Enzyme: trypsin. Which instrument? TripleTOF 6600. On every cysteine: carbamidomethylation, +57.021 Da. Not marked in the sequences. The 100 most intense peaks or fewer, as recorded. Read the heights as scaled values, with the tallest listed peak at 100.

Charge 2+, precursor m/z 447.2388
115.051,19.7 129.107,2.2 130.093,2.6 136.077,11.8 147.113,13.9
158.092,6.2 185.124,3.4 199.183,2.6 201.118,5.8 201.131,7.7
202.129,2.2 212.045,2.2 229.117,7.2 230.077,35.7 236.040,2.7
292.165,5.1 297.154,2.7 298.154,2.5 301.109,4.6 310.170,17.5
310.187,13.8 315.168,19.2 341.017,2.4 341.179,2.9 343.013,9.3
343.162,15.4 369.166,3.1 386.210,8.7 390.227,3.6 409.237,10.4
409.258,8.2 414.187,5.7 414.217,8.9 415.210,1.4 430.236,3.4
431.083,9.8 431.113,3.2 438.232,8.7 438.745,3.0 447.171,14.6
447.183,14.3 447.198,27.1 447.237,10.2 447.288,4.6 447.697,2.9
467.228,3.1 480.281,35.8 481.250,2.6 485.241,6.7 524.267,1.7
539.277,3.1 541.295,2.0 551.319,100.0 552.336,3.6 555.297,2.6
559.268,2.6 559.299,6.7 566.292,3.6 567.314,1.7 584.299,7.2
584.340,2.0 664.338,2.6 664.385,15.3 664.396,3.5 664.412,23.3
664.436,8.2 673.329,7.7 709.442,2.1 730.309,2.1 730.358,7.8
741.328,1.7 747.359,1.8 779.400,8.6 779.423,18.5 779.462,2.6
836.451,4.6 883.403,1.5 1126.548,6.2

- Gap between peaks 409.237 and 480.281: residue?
  Observed difference: 71.044. Matching residue: alanine (A). Residue mass: 71.037.

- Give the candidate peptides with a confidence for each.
  GGDLAAVYK
Posterior probability: 99%

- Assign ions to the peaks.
  147.113 y(1) +K, 310.170 y(2) +Y, 409.237 y(3) +V, 480.281 y(4) +A, 551.319 y(5) +A, 664.396 y(6) +L, 779.423 y(7) +D, 836.451 y(8) +G, 115.051 b(2) +GG, 230.077 b(3) +D, 343.162 b(4) +L, 485.241 b(6) +AA, 584.299 b(7) +V, 747.359 b(8) +Y, 292.165 y(2)-H2O, 467.228 b(6)-H2O, 566.292 b(7)-H2O, 315.168 a(4), 438.232 p-H2O++, 447.237 p++, 229.117 int DL, 136.077 imm. Y